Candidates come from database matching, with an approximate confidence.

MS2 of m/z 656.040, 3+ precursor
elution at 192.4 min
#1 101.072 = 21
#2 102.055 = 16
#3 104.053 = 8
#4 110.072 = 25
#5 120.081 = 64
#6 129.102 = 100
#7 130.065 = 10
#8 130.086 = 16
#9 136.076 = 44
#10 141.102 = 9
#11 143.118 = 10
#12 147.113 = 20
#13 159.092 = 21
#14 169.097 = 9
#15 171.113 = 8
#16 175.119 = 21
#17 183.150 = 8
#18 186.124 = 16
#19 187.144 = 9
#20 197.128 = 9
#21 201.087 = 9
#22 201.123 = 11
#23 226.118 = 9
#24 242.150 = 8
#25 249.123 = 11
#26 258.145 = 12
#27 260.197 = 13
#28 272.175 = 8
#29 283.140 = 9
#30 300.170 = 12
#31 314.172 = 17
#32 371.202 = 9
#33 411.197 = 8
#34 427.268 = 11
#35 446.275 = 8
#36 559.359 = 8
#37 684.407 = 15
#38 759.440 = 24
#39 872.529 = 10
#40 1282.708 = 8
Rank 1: SGIQGKIPANQLAELWLK
How sure: 90%
Competing matches: none
Chemical formula: C90H148N24O25
Calculated mass: 1965.1047 Da
Bonds covered: 8 of 17
From protein: Myoferlin (MYOF, Q9NZM1)
Residues: 676-693
Order not fixed by the main ion series: S1-I3, Q4-I7, P8-Q11, A13-E14
Peak labels: y1 = 147.113; y2 = 260.197; y3 = 446.275; y4 = 559.359; y6 = 759.440; y7 = 872.529; y11 = 1282.708; b3 = 258.145; b7 = 684.407; y1-H2O = 129.102; y1-NH3 = 130.086; internal-PAN = 283.140; internal-LAE = 314.172; internal-PANQ = 411.197; internal-IQGK = 427.268; Q immonium = 101.072; E immonium = 102.055; W immonium = 159.092

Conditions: Taxon: Homo sapiens. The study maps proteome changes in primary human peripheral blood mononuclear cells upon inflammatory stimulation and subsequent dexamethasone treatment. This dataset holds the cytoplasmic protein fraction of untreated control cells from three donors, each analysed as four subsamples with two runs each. Peptides were produced with trypsin as the protease. The peptide ions were fragmented by HCD.